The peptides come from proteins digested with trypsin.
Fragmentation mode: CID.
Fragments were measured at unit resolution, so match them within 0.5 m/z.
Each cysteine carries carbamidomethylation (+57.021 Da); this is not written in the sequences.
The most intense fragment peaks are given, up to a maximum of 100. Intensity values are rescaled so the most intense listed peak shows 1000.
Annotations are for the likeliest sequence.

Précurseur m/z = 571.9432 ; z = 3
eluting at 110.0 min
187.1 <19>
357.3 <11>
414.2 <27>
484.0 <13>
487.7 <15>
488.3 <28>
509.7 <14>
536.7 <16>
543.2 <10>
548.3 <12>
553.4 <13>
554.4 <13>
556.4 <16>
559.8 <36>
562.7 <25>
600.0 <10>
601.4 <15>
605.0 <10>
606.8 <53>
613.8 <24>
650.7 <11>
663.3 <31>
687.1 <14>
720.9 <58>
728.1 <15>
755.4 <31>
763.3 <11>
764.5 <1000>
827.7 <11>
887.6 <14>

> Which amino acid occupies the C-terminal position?
Arginine [R].

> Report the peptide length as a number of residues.
Residue count: 15.

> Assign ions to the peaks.
488.3 = y4, 414.2 = y7²⁺ +PEI, 606.8 = y10²⁺ +THF, 663.3 = y11²⁺ +L, 720.9 = y12²⁺ +D, 764.5 = y13²⁺ +S, 613.8 = b11²⁺, 755.4 = y13-H2O²⁺

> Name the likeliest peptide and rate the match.
SVSDLTHFPEIMDGR[+10.0083]
Reliability: 99%
Competing matches: -